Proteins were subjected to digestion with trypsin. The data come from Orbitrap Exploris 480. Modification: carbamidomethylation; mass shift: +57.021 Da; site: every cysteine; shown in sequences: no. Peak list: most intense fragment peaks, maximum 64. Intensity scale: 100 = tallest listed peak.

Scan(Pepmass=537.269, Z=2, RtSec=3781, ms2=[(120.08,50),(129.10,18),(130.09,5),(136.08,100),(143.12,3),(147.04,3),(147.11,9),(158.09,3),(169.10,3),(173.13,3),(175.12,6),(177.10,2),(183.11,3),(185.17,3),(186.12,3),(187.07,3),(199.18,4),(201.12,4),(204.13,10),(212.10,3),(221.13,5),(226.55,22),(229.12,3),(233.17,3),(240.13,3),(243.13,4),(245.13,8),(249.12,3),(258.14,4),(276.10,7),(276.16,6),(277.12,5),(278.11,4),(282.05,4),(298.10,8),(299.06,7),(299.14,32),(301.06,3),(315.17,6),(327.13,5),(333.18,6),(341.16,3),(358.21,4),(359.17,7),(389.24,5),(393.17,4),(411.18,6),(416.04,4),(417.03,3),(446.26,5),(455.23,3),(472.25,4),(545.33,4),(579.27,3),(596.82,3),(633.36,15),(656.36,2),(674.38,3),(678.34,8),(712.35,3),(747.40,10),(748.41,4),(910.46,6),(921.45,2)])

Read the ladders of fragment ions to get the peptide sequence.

The precursor, m/z 537.269 with charge state 2+, has neutral mass 1072.523 Da.

y fragments, read from the C-terminus, starting with one water and one proton (19.018):
y1 147.11: +128.09 = K
y2 276.16: +129.05 = E
y3 389.24: +113.08 = L/I
y5 633.36: +244.12 = a gap that fits F + P, or L/I + M (order open)
y6 747.40: +114.04 = N
y7 910.46: +163.06 = Y
Delta mass, final y ion to intact peptide (MH+): 163.07 = Y

The steps fix YYN[244.12]LEK, where a mass stands for residues that they leave open. Read L as L or I.

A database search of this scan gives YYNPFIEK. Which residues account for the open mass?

244.12: PF, 244.121 by calculation
Whole peptide: calculated 1072.523 Da, measured 1072.523.

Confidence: 0.99
What each peak is: imm. F at 120.08, y1-H2O+ at 129.10, y1-NH3+ at 130.09, imm. Y at 136.08, y1+ at 147.11, internal NP at 212.10, internal IE at 243.13, internal PF at 245.13, y2-H2O+ at 258.14, y2+ at 276.16, internal YN at 278.11, a2+ at 299.14, b2+ at 327.13, internal PFI at 358.21, internal NPF at 359.17, y3+ at 389.24, y5+ at 633.36, y6+ at 747.40, y7+ at 910.46